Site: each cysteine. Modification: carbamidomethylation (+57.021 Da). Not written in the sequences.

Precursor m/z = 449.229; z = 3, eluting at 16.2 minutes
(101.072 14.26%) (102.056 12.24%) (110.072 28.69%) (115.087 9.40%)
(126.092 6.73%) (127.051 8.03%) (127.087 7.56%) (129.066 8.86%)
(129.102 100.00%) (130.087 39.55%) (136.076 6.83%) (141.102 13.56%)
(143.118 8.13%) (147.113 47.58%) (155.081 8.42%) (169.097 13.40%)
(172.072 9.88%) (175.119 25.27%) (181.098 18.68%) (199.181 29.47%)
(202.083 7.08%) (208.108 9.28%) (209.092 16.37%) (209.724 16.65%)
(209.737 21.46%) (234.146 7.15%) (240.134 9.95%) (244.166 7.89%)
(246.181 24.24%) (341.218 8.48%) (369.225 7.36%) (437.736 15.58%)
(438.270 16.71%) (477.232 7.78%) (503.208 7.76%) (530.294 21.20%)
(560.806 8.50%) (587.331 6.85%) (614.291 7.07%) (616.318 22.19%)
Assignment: NGDGKLDRDEVK
Reliability: confident, 99%
Calculated mass: 1344.6634 Da
Backbone bonds with an ion: 6 of 11
From protein: Reticulocalbin-3 (BOX15_Mlig024316g1, A0A267GP25)
Residues: 247-258
Order not fixed by the main ion series: G4-K5, L6-E10
Fragment annotation: 147.113 -> y1; 246.181 -> y2; 437.736 -> y7++; 530.294 -> y9++; 616.318 -> y11++; 172.072 -> b2; 129.102 -> y1-H2O; 130.087 -> y1-NH3; 102.056 -> Imm-E

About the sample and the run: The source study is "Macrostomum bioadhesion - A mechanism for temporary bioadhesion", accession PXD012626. Source species: Macrostomum lignano. The protease used was trypsin. The mass spectrometer used was Q Exactive, with HCD as the fragmentation method.